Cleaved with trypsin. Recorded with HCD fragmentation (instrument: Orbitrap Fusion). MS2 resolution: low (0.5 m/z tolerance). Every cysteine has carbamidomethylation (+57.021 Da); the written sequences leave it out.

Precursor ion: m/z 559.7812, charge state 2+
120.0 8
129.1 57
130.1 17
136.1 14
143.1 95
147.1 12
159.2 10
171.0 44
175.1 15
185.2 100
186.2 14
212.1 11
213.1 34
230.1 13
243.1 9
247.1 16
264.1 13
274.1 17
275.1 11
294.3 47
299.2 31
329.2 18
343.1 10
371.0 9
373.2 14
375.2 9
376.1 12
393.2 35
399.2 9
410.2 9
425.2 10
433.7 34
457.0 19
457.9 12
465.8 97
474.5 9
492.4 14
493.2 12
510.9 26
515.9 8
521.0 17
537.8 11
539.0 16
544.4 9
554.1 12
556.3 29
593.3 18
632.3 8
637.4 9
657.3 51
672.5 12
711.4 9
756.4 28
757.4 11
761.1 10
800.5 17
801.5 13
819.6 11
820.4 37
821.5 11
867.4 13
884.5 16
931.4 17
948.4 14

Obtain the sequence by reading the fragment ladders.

With a charge of 2+, the precursor at m/z 559.7812 amounts to 1117.548 Da as a neutral molecule.

y series read C-terminus first; origin at water plus a proton (19.018):
y1 147.1: +128.1 = K/Q
y2 294.3: +147.2 = a mass that would fit F, or M(+15.99)
y3 393.2: +98.9 = V
y4 556.3: +163.1 = Y
y5 657.3: +101.0 = T
y6 820.4: +163.1 = Y
y7 948.4: +128.0 = K/Q
Taking the last y ion from MH+ leaves 170.2 = a gap that may be A + V, or G + L/I (this step gives no order)

Here is the b series, read from the N-terminus and starting from a proton (1.007):
b2 171.0: +170.0 = a gap that may be A + V, or G + L/I (this step gives no order)
b3 299.2: +128.2 = K/Q

What the steps support is [170.0 Da](K/Q)YTYV[147.2 Da](K/Q); they leave the rest open.

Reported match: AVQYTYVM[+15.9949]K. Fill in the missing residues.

- AV: calculated 170.106, observed 170.0
- M[+15.9949]: calculated 147.035, observed 147.2
The peptide's calculated mass is 1117.548 Da.

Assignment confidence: 99%
Peak identities: 129.1: y_1-18, 136.1: imm(Y), 143.1: a_2, 147.1: y_1, 171.0: b_2, 294.3: y_2, 299.2: b_3, 329.2: y_5^2, 375.2: y_3-18, 393.2: y_3, 556.3: y_4, 657.3: y_5, 820.4: y_6, 821.5: y_6 iso1, 931.4: y_7-17, 948.4: y_7